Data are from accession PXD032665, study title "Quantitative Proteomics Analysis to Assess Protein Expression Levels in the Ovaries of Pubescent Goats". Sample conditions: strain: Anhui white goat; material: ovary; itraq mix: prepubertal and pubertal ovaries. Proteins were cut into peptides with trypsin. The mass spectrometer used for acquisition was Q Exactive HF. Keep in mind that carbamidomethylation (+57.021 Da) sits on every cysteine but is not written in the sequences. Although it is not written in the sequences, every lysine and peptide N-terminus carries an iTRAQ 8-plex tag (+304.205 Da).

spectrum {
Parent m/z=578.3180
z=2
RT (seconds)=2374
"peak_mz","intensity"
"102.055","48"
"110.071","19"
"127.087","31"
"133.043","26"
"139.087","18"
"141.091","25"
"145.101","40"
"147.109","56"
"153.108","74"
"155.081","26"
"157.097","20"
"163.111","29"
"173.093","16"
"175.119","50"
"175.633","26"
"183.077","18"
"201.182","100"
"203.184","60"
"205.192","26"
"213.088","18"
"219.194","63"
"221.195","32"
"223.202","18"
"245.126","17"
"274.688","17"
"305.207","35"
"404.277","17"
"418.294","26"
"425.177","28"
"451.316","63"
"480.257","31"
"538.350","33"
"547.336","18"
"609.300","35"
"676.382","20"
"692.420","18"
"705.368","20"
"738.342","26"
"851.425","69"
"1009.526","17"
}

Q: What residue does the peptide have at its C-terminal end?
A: R, that is, arginine.

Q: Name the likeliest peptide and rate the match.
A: LEEAFSR
Confidence in the match: fairly high, 95%
Other contenders: none in contention

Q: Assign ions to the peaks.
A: y1 175.12, y4 480.26, y5 609.30, y6 738.34, b1 418.29, b2 547.34, b3 676.38, y2-17 245.13, imm. E 102.06

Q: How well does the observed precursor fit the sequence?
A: With a calculated m/z of 578.3192, the error comes to -2.1 ppm.

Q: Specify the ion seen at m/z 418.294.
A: m/z 418.294 corresponds to b1, i.e. the first residue (L), charge 1+.